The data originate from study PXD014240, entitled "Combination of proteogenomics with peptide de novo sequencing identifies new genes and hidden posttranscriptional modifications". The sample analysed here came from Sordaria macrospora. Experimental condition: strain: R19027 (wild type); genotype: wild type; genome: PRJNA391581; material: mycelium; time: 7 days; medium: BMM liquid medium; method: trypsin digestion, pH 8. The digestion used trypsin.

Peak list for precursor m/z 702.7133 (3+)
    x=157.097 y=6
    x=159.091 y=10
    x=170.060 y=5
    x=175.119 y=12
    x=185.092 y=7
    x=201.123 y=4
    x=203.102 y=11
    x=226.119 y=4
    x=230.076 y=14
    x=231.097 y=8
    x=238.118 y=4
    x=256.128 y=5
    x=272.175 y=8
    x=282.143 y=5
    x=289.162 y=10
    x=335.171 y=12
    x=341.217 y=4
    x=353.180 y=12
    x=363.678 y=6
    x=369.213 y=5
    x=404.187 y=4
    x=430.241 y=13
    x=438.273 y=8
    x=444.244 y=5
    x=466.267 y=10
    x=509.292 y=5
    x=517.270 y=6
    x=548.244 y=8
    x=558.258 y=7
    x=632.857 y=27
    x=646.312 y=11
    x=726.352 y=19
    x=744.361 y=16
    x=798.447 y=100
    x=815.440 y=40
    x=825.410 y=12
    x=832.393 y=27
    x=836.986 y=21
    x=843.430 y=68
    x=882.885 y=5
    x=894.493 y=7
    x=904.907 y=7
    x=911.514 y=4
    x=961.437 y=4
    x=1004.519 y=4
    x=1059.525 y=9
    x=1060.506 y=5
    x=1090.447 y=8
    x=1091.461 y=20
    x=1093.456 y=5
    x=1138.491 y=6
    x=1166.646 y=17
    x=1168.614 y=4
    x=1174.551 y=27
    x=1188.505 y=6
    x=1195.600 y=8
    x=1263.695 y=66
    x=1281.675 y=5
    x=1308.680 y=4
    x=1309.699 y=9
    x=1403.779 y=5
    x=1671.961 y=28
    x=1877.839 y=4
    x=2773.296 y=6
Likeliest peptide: RSDAAGVSVPPSALPSALPSAR [fairly high, 90%]
Mods: none | Theoretical neutral mass: 2105.1229 Da | Explained intensity: 50% | Backbone bonds with an ion: 8 of 21 | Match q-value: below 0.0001 | From protein: Major facilitator superfamily (MFS) profile domain-containing protein (SMACR_05412, A0A8S8ZPS5) | Organism: Sordaria macrospora | Measured neutral mass: 2105.118 Da
Assigned peaks:
    x=157.097 y=6 <int. GV>
    x=159.091 y=10 <unknown>
    x=170.060 y=5 <unknown>
    x=175.119 y=12 <y1>
    x=185.092 y=7 <int. PS>
    x=201.123 y=4 <unknown>
    x=203.102 y=11 <unknown>
    x=226.119 y=4 <unknown>
    x=230.076 y=14 <unknown>
    x=231.097 y=8 <unknown>
    x=238.118 y=4 <int. PSA-H2O>
    x=256.128 y=5 <int. PSA>
    x=272.175 y=8 <unknown>
    x=282.143 y=5 <int. PPS>
    x=289.162 y=10 <unknown>
    x=335.171 y=12 <unknown>
    x=341.217 y=4 <unknown>
    x=353.180 y=12 <int. PPSA>
    x=363.678 y=6 <b8-H2O 2+>
    x=369.213 y=5 <int. PSAL>
    x=404.187 y=4 <unknown>
    x=430.241 y=13 <y4>
    x=438.273 y=8 <unknown>
    x=444.244 y=5 <unknown>
    x=466.267 y=10 <int. PPSAL>
    x=509.292 y=5 <unknown>
    x=517.270 y=6 <unknown>
    x=548.244 y=8 <unknown>
    x=558.258 y=7 <b6>
    x=632.857 y=27 <unknown>
    x=646.312 y=11 <unknown>
    x=726.352 y=19 <b8-H2O>
    x=744.361 y=16 <b8>
    x=798.447 y=100 <y8>
    x=815.440 y=40 <unknown>
    x=825.410 y=12 <b9-H2O>
    x=832.393 y=27 <unknown>
    x=836.986 y=21 <unknown>
    x=843.430 y=68 <b9>
    x=882.885 y=5 <unknown>
    x=894.493 y=7 <y9-NH3>
    x=904.907 y=7 <unknown>
    x=911.514 y=4 <y9>
    x=961.437 y=4 <unknown>
    x=1004.519 y=4 <unknown>
    x=1059.525 y=9 <unknown>
    x=1060.506 y=5 <unknown>
    x=1090.447 y=8 <unknown>
    x=1091.461 y=20 <unknown>
    x=1093.456 y=5 <unknown>
    x=1138.491 y=6 <unknown>
    x=1166.646 y=17 <y12>
    x=1168.614 y=4 <unknown>
    x=1174.551 y=27 <unknown>
    x=1188.505 y=6 <unknown>
    x=1195.600 y=8 <b13>
    x=1263.695 y=66 <y13>
    x=1281.675 y=5 <unknown>
    x=1308.680 y=4 <b14>
    x=1309.699 y=9 <unknown>
    x=1403.779 y=5 <unknown>
    x=1671.961 y=28 <unknown>
    x=1877.839 y=4 <unknown>
    x=2773.296 y=6 <unknown>
Probable co-eluting peptide: TEDGGLWELDGGR (2+, m/z 702.82): 231.097 [b2], 289.162 [y3], 404.187 [y4], 517.270 [y5], 646.312 [y6], 832.393 [y7]